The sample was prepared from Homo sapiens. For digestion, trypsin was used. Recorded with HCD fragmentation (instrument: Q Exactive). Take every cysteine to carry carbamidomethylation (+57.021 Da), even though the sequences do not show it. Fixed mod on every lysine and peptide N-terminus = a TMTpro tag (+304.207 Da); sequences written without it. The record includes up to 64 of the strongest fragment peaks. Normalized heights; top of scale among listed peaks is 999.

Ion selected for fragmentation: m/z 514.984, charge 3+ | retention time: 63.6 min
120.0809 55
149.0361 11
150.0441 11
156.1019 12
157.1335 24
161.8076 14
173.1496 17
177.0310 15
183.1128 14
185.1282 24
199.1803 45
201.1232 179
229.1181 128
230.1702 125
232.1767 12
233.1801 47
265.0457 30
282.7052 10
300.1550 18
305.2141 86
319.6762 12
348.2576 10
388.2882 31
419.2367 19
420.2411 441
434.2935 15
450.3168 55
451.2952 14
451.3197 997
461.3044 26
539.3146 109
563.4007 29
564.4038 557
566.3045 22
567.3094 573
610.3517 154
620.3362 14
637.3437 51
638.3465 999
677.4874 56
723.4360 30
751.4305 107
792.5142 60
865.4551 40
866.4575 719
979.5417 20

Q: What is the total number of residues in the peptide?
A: It has 8 residues.

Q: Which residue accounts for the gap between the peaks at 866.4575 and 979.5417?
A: Difference 113.0842, in line with leucine or isoleucine (L/I) (residue mass 113.0841).

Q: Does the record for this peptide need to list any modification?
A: No, there is none to report.

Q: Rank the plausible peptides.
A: DFAIDIIK
Confidence: high
Alternatives: none found

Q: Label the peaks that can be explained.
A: 638.3465 [b3], 451.3197 [y1], 866.4575 [b5], 567.3094 [b2], 564.4038 [y2], 420.2411 [b1], 201.1232 [ID-28 internal], 610.3517 [a3], 229.1181 [ID internal], 539.3146 [a2], 751.4305 [b4], 305.2141 [whole tag], 792.5142 [y4], 677.4874 [y3], 120.0809 [imm. F], 723.4360 [a4], 185.1282 [AI internal], 157.1335 [AI-28 internal], 979.5417 [b6], 300.1550 [AID internal], 434.2935 [y1-17], 620.3362 [b3-18], 282.7052 [y2(2+)]

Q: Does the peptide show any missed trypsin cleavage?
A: None.

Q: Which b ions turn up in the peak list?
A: b1, b2, b3, b4, b5 and b6.

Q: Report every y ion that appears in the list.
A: y1, y2, y3 and y4.